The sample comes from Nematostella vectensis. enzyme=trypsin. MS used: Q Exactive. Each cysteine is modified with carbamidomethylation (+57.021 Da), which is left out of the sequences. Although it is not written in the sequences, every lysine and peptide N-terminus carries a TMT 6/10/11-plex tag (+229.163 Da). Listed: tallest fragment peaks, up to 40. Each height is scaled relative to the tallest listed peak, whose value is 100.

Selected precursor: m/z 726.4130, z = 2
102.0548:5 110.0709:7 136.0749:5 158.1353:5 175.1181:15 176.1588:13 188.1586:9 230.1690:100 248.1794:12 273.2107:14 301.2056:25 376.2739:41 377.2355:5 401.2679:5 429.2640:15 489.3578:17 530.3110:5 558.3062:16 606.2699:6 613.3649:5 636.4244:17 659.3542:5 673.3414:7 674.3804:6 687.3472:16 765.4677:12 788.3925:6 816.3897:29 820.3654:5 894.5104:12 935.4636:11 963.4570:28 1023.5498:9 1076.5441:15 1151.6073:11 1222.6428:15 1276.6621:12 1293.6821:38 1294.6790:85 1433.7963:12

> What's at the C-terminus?
The residue is lysine (K).

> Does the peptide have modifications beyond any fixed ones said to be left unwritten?
No, none to report.

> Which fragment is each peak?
{"y1 +K": 376.2739, "y2 +L": 489.3578, "y3 +F": 636.4244, "y4 +E": 765.4677, "y5 +E": 894.5104, "y6 +E": 1023.5498, "y7 +Q": 1151.6073, "b1 +A": 301.2056, "b2 +Q": 429.2640, "b3 +E": 558.3062, "b4 +E": 687.3472, "b5 +E": 816.3897, "b6 +F": 963.4570, "b7 +L": 1076.5441, "a1": 273.2107, "a2": 401.2679, "a3": 530.3110, "a4": 659.3542, "a5": 788.3925, "a6": 935.4636, "imm E": 102.0548, "whole tag": 230.1690}

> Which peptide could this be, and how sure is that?
AQEEEFLK
P(correct): 0.99
Alternative assignments: nothing close

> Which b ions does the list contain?
b1, b2, b3, b4, b5, b6 and b7.

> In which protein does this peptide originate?
Cilia- and flagella-associated protein 53 (NEMVEDRAFT_v1g120431, A7SJC8), residues 192 to 199.